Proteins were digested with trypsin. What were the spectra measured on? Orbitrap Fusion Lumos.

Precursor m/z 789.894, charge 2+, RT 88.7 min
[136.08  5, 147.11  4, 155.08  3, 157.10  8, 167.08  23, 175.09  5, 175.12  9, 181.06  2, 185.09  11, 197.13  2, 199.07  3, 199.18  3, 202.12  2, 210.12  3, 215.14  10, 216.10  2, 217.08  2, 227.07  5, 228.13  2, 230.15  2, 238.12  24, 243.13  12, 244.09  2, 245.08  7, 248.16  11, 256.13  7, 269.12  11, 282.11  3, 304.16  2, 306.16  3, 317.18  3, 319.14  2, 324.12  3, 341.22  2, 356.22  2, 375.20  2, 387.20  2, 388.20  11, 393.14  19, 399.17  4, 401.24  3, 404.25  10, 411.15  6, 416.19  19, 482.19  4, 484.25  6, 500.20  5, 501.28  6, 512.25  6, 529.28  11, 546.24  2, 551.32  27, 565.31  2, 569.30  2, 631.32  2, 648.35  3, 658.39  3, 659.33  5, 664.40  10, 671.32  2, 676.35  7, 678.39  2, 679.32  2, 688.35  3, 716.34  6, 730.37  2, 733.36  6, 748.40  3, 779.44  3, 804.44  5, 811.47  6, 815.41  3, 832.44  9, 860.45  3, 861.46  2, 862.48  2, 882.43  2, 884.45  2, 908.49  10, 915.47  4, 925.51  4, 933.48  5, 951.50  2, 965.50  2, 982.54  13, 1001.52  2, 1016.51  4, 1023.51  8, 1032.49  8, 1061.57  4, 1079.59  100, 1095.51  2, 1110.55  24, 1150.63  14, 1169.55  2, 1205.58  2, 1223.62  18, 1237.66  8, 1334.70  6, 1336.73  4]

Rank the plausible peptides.
EDPSAPGNFIFGVTK 99%

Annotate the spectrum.
y1 147.11
a2 217.08
b2-H2O 227.07
y2-H2O 230.15
int. PSA-H2O 238.12
b2 245.08
y2 248.16
int. PSA 256.13
int. PGN 269.12
int. FGV 304.16
int. GNF 319.14
b3-H2O 324.12
int. NFI 375.20
y4 404.25
b4-H2O 411.15
int. PGNF 416.19
b5-H2O 482.19
b5 500.20
int. PGNFI 529.28
y5 551.32
y6 664.40
int. PGNFIF 676.35
y7 811.47
y8-NH3 908.49
y8 925.51
y9 982.54
y10 1079.59
y11 1150.63
y12 1237.66

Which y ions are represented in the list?
y1, y2, y4, y5, y6, y7, y8, y9, y10, y11 and y12.

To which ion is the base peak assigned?
m/z 1079.59 is due to y10, that is, the last 10 residues (PGNFIFGVTK), charge 1+.

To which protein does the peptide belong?
EF-hand domain-containing protein (g.34039, A0A1B6FCQ7, Cuerna arida), residues 170 to 184.